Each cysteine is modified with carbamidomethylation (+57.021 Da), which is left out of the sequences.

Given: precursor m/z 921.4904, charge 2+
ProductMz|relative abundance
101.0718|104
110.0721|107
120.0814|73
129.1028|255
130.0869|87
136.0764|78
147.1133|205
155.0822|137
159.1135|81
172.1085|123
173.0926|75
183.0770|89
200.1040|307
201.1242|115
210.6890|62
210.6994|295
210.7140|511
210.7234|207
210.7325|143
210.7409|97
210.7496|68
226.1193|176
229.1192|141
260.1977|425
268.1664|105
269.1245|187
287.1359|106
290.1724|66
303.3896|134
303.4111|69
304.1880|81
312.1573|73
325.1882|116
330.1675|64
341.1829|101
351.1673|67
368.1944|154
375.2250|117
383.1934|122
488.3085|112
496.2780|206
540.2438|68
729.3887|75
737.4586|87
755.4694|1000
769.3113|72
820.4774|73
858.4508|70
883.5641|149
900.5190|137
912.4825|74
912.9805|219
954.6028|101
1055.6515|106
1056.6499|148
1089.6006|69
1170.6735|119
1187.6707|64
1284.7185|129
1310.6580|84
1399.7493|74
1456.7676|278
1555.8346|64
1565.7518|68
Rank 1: QASVGDNDTAKPGLLDLK
How sure: firm, 99%
PTMs: none | Molecular formula: C78H132N22O29 | Theoretical neutral mass: 1840.9531 Da | Organism: Drosophila melanogaster | Observed mass: 1840.966 Da | Stretches of unproven order: Q1-A2, P12-L14
Interpreted peaks: 147.1133 is y1+, 260.1977 is y2+, 375.2250 is y3+, 488.3085 is y4+, 755.4694 is y7+, 883.5641 is y8+, 954.6028 is y9+, 1055.6515 is y10+, 1170.6735 is y11+, 1284.7185 is y12+, 1399.7493 is y13+, 1456.7676 is y14+, 1555.8346 is y15+, 200.1040 is b2+, 287.1359 is b3+, 129.1028 is y1-H2O+, 130.0869 is y1-NH3+, 737.4586 is y7-H2O+, 183.0770 is b2-NH3+, 269.1245 is b3-H2O+, 368.1944 is b4-H2O+, 540.2438 is b6-H2O+, 769.3113 is b8-H2O+, 1565.7518 is b16-NH3+, 101.0718 is a1+, 172.1085 is a2+, 912.4825 is prec-H2O++, 912.9805 is prec-NH3++, 155.0822 is PG internal, 173.0926 is TA internal, 201.1242 is LD-CO internal, 229.1192 is LD internal, 268.1664 is PGL internal, 496.2780 is PGLLD internal

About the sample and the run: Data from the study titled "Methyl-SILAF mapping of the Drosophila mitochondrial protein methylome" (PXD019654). Sampled organism(s): Drosophila melanogaster. Peptides were generated by digestion with trypsin. The experiment used HCD for fragmentation.